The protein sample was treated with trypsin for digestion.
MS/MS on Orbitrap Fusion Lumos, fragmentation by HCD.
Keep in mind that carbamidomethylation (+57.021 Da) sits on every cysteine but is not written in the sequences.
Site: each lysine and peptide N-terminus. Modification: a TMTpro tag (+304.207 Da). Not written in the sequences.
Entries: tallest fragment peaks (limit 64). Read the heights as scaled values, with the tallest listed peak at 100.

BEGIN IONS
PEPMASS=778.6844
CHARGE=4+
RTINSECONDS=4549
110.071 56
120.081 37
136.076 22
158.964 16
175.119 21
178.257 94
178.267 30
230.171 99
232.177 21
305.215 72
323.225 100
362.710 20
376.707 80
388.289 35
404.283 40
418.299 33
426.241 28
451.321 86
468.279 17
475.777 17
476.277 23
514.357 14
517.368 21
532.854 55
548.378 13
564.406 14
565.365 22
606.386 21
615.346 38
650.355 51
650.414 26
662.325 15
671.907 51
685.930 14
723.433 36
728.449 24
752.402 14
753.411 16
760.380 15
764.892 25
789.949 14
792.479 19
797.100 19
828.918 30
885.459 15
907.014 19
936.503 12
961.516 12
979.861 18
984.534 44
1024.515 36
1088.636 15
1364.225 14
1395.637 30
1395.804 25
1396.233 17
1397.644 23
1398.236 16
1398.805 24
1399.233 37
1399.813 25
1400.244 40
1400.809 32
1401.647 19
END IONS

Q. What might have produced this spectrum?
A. VIKDFMIQGGDFTRGDGTGGK - 99%

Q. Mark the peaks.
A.
ion	m/z
y1	451.321
y3	565.365
y5	723.433
y10^2+	650.355
y13^2+	764.892
y14^2+	828.918
y15^2+	885.459
y17^2+	1024.515
b1	404.283
b2	517.368
b4^2+	532.854
b5^2+	606.386
b6^2+	671.907
b7^2+	728.449
b8^2+	792.479
b11^2+	907.014
b16^3+	797.100
imm F	120.081
tag ion	305.215